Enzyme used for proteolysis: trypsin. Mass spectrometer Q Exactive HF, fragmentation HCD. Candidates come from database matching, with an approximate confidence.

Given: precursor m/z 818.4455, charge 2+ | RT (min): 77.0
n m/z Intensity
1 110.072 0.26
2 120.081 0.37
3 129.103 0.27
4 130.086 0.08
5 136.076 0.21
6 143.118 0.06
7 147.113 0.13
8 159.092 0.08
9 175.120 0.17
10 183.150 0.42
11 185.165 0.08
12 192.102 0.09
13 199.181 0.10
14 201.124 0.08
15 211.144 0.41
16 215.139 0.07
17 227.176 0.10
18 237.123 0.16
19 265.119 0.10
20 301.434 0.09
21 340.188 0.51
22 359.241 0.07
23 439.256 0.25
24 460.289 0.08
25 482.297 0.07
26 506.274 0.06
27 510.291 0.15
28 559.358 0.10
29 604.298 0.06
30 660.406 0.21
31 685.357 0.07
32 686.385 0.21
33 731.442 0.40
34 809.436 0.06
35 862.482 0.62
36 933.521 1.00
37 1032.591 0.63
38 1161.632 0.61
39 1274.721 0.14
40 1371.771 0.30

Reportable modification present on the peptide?
No reportable modification.

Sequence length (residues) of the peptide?
Residue count: 15.

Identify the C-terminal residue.
Residue: arginine (R).

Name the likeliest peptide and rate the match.
YTPLEVAMATVTALR
Certainty: very high, 99%
Alternative assignments: nothing close

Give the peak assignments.
y1+: 175.12
y3+: 359.24
y4+: 460.29
y5+: 559.36
y6+: 660.41
y7+: 731.44
y8+: 862.48
y9+: 933.52
y10+: 1032.59
y11+: 1161.63
y12+: 1274.72
y13+: 1371.77
y13++: 686.39
b2+: 265.12
b5+: 604.30
b6-H2O+: 685.36
a2+: 237.12
precursor-H2O++: 809.44
int(PL-CO): 183.15
int(TV): 201.12
int(PL): 211.14
int(PLE): 340.19
int(PLEV): 439.26
int(PLEVA): 510.29
imm. Y: 136.08

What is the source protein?
Fructose-bisphosphate aldolase B (aldob, Q8JH71), residues 244 to 258.

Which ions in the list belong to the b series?
b2 and b5.

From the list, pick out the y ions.
y1, y3, y4, y5, y6, y7, y8, y9, y10, y11, y12 and y13.

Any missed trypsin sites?
None present.